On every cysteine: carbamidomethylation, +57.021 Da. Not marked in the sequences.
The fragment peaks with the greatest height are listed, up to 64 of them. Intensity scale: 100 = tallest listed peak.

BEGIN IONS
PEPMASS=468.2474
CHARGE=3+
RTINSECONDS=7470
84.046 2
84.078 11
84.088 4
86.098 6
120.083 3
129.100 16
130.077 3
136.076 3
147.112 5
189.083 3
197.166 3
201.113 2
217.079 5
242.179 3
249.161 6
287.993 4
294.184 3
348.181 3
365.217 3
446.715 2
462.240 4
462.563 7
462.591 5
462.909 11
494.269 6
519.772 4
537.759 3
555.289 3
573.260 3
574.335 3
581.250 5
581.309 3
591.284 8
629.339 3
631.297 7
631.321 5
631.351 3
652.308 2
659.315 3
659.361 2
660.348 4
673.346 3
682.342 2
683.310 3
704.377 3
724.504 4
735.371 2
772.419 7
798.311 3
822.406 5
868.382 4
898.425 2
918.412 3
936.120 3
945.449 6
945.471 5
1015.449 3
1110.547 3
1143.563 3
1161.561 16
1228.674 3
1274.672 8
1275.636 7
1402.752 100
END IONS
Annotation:
147.112 → y1
294.184 → y2
365.217 → y3
494.269 → y4
631.321 → y5
945.471 → y8
537.759 → y9^2+
1161.561 → y10
1274.672 → y11
242.179 → b2
673.346 → b6
772.419 → b7
519.772 → b9^2+
555.289 → b10^2+
129.100 → y1-H2O
348.181 → y3-NH3
1143.563 → y10-H2O
446.715 → b8-NH3^2+
462.240 → p-H2O^3+
462.563 → p-NH3^3+
1402.752 → p
84.046 → imm. E-H2O
84.078 → imm. K-NH3
86.098 → imm. L/I
120.083 → imm. F
Ranked matches: {"KLSESQVHEAFK": "high"}
Modifications: none
Calculated monoisotopic mass: 1401.7252 Da
Mass error: -3.5 ppm
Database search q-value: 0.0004
Taxon: Xenopus laevis
Order not fixed by the main ion series: S5-Q6

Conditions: Sample origin: Xenopus laevis. Proteome analysis of blastocoel fluid from Xenopus laevis embryos to identify secreted proteins, using sensitive nanoLC-MS/MS with miniaturized spray columns. Peptides were produced with trypsin as the protease.